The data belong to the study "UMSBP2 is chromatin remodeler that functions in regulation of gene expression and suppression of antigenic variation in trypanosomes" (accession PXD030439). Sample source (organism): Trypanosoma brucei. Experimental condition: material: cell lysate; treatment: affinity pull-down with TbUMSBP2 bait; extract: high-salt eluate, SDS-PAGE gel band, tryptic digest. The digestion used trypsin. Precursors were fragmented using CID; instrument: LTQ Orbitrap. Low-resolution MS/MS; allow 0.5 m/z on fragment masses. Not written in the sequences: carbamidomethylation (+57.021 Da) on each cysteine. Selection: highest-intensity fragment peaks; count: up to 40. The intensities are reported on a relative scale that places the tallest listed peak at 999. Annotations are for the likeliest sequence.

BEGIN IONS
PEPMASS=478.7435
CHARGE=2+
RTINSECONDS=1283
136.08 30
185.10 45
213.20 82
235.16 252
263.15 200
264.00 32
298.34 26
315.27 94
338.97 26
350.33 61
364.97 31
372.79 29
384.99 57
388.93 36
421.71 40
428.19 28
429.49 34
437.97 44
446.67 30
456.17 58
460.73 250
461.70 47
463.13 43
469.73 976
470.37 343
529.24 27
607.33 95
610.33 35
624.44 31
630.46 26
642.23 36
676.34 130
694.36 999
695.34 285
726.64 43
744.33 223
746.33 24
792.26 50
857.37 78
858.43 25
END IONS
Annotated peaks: 607.33 = y5 | 694.36 = y6 | 857.37 = y7 | 263.15 = b2 | 463.13 = b4 | 610.33 = b5 | 676.34 = y6-18 | 235.16 = a2 | 469.73 = parent-18^2+ | 136.08 = Y immonium | 695.34 = y6 isotope | 858.43 = y7 isotope
Best match: VYSLM[+15.9949]AEK
Est. probability: 99%
Mods: oxidation on M5; Calculated mass: 955.4685 Da; Matched intensity: 63%; From protein: Protein phosphatase 2C, putative (Tb11.03.0390, Q387H4); Species: Trypanosoma brucei; Measured neutral mass: 955.472 Da; Residues the ladder does not order: A6-K8